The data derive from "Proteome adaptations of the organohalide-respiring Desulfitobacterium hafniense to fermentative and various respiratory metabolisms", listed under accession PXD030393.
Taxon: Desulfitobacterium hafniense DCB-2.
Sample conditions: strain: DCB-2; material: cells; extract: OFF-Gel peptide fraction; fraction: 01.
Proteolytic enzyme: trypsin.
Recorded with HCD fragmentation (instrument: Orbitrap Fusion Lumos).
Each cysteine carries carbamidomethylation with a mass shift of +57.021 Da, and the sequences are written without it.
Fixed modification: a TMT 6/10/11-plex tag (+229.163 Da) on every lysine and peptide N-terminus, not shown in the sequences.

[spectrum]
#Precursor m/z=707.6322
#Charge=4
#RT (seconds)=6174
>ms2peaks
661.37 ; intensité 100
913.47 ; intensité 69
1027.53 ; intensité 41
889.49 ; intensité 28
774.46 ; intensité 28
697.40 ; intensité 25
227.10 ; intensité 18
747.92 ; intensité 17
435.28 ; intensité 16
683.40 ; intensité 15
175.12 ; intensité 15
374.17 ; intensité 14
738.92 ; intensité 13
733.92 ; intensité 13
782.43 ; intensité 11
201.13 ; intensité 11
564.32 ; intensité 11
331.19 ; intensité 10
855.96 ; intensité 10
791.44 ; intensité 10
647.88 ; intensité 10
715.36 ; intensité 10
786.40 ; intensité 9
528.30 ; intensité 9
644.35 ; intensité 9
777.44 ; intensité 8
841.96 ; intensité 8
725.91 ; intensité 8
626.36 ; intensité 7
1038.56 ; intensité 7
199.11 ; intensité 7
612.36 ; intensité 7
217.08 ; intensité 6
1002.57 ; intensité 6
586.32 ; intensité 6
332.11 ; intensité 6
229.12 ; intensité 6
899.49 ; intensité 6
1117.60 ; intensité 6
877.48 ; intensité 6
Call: GNANEAIRPVAATSEDLDIPEFLR (confidence 99%)
Modified residues: only the fixed ones
Theoretical neutral mass: 2826.4715 Da
Matched intensity: 88%
Backbone bonds with an ion: 17 of 23
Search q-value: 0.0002
Taxon: Desulfitobacterium hafniense
Precursor neutral mass: 2826.500 Da
Labelled peaks: 175.12 [y1], 435.28 [y3], 564.32 [y4], 661.37 [y5], 331.19 [y5^2+], 774.46 [y6], 889.49 [y7], 1002.57 [y8], 1117.60 [y9], 586.32 [b4], 715.36 [b5], 786.40 [b6], 899.49 [b7], 528.30 [b8^2+], 626.36 [b10^2+], 697.40 [b12^2+], 747.92 [b13^2+], 791.44 [b14^2+], 855.96 [b15^2+], 913.47 [b16^2+], 1027.53 [b18^2+], 644.35 [y5-17], 1038.56 [b8-17], 738.92 [b13-18^2+], 782.43 [b14-18^2+], 199.11 [internal PE-28], 201.13 [internal DL-28], 217.08 [internal SE], 227.10 [internal PE], 229.12 [internal DL], 332.11 [internal SED], 374.17 [internal PEF]